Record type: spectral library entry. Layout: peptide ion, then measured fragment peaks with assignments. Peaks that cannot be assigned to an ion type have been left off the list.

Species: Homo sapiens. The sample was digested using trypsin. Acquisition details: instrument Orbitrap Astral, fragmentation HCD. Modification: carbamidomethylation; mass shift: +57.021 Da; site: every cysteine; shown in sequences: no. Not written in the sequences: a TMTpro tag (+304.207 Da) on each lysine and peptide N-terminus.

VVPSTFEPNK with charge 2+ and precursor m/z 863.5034
> 120.081	8 = imm F
> 305.213	33 = whole tag
> 376.286	33 = a1
> 404.283	100 = b1
> 451.319	32 = y1
> 475.354	7 = a2
> 503.350	73 = b2
> 562.247	11 = internal PSTFE
> 662.415	66 = y3
> 669.420	13 = b4-H2O
> 773.447	15 = y4-H2O
> 938.526	6 = y5
> 1064.589	24 = b7
> 1223.666	13 = y8
Probability: 98%

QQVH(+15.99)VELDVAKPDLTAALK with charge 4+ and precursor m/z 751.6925
> 110.071	13 = imm H
> 185.092	9 = internal PD-CO
> 213.087	24 = internal PD
> 229.118	12 = internal VE
> 305.213	51 = whole tag
> 326.172	10 = internal PDL
> 398.718	17 = b4-NH3(2+)
> 407.229	42 = b4(2+)
> 433.272	27 = b1
> 451.318	100 = y1
> 456.763	29 = b5(2+)
> 504.349	30 = internal AK
> 521.282	58 = b6(2+)
> 561.332	44 = b2
> 564.401	26 = y2
> 603.414	21 = internal VAK
> 635.338	31 = b8(2+)
> 635.439	33 = y3
> 645.389	14 = internal KPD
> 660.396	31 = b3
> 706.474	14 = y4
> 782.999	14 = y9(2+)
> 807.524	17 = y5
> 813.453	35 = b4
> 814.121	8 = b17(3+)
> 868.046	12 = y11(2+)
> 912.523	9 = b5
> 936.545	31 = b11(2+)
> 1041.567	15 = b6
> 1132.691	50 = y8
> 1269.672	11 = b8
Probability: 90%